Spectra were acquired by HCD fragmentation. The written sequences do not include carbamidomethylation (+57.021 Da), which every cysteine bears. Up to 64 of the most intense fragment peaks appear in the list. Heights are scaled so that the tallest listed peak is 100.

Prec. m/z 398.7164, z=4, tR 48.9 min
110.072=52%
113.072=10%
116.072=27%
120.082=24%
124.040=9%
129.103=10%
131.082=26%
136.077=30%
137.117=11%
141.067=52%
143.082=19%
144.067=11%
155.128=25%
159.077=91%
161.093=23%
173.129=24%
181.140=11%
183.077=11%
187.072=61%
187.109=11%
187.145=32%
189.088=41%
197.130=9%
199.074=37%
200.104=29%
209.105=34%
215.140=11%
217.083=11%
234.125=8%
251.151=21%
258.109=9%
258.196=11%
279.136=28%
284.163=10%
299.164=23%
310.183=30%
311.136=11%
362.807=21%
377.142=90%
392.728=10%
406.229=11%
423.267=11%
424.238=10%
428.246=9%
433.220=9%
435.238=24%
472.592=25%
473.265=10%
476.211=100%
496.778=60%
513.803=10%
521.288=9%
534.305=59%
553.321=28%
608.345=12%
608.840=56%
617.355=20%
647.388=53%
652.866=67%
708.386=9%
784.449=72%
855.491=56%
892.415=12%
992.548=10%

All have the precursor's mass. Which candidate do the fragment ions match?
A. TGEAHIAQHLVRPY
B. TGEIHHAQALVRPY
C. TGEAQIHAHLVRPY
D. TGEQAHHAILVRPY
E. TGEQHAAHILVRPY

C
b and y ions matched to peaks: 9 for A, 6 for B, 14 for C, 7 for D and 6 for E.

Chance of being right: 0.99
Peak labels:
  110.072 H immonium
  131.082 a2
  136.077 Y immonium
  141.067 b2-H2O
  159.077 b2
  187.072 GE internal
  200.104 AQ internal
  209.105 HA internal
  251.151 IH internal
  258.109 GEA internal
  279.136 y2
  392.728 y6(2+)
  428.246 y7(2+)
  435.238 y3
  496.778 y8(2+)
  534.305 y4
  553.321 y9(2+)
  608.840 y10-NH3(2+)
  617.355 y10(2+)
  647.388 y5
  652.866 y11(2+)
  708.386 y12-H2O(2+)
  784.449 y6
  855.491 y7
  992.548 y8